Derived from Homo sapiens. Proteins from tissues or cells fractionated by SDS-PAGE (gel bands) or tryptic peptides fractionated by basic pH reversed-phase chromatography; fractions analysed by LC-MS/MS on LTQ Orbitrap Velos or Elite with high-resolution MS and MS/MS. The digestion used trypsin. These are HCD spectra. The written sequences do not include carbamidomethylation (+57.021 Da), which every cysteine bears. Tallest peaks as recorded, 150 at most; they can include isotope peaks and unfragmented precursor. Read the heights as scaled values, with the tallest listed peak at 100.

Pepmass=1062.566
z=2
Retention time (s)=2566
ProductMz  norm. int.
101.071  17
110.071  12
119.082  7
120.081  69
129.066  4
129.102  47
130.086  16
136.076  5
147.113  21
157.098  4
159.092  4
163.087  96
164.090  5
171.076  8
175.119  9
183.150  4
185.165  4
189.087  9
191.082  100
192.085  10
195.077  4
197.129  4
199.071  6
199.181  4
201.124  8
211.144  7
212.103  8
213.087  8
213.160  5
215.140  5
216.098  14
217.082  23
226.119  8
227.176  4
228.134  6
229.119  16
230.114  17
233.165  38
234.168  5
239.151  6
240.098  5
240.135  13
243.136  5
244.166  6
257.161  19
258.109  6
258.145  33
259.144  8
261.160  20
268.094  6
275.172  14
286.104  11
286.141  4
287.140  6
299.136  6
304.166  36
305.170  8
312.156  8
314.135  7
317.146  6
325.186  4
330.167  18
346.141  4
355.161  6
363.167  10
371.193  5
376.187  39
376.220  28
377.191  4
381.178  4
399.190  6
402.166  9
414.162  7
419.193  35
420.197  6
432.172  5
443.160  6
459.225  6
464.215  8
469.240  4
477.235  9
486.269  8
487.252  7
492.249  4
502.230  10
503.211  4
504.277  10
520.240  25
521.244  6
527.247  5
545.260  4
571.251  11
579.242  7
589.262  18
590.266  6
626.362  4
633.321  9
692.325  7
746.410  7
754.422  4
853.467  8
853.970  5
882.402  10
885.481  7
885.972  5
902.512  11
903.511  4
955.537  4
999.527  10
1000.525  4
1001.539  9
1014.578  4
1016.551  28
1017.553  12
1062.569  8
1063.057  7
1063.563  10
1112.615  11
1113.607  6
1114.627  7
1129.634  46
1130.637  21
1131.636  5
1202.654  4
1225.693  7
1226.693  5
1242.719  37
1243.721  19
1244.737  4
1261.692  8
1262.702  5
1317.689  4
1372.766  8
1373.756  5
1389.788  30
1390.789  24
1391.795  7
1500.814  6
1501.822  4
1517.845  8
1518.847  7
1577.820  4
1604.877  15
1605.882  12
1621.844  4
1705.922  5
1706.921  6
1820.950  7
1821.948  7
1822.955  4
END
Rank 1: (+43.01)-FIDTSQFILNRLEQTQK
ID confidence: almost certain, 99%
Not ruled out: none found
PTMs: carbamylation on the N-terminus | Elemental formula: C94H150N26O30 | Monoisotopic mass: 2123.1011 Da | Bonds covered: 16 of 16 | Precursor neutral mass: 2123.117 Da
Fragment annotation:
ion	m/z
Imm-Q	101.071
Imm-F	120.081
y1-H2O	129.102
y1-NH3	130.086
y1	147.113
a1	163.087
a1 iso1	164.090
internal TS-H2O	171.076
internal TS	189.087
b1	191.082
b1 iso1	192.085
internal DT-H2O	199.071
internal IL-CO	199.181
internal ID-CO	201.124
internal QT-H2O	212.103
internal LE-CO	215.140
internal SQ	216.098
internal DT	217.082
internal IL	227.176
internal LN	228.134
internal ID	229.119
internal QT	230.114
internal FI-CO	233.165
internal FI-CO iso1	234.168
internal EQ-H2O	240.098
internal LE	243.136
y2-H2O	257.161
internal EQ	258.109
y2-NH3	258.145
internal FI	261.160
y2	275.172
internal TSQ-H2O	299.136
b2	304.166
b2 iso1	305.170
internal IDT-H2O	312.156
internal TSQ	317.146
internal IDT	330.167
internal SQF	363.167
internal LEQ	371.193
y3	376.220
b3	419.193
b3 iso1	420.197
internal DTSQ	432.172
internal TSQF	464.215
y4-H2O	486.269
y4-NH3	487.252
a4	492.249
b4-H2O	502.230
y4	504.277
b4	520.240
b4 iso1	521.244
b5-H2O	589.262
b5-H2O iso1	590.266
y5	633.321
y6	746.410
y14++	853.467
y14++ iso1	853.970
b7	882.402
y7-NH3	885.481
y7	902.512
y7 iso1	903.511
y8-NH3	999.527
y8-NH3 iso1	1000.525
y8	1016.551
y8 iso1	1017.553
y9-NH3	1112.615
y9	1129.634
y9 iso1	1130.637
y9 iso2	1131.636
y10-NH3	1225.693
y10-NH3 iso1	1226.693
y10	1242.719
y10 iso1	1243.721
y11-NH3	1372.766
y11	1389.788
y11 iso1	1390.789
y11 iso2	1391.795
y12-NH3	1500.814
y12-NH3 iso1	1501.822
y12	1517.845
y12 iso1	1518.847
y13	1604.877
y13 iso1	1605.882
y14	1705.922
y14 iso1	1706.921
y15	1820.950
y15 iso1	1821.948
y15 iso2	1822.955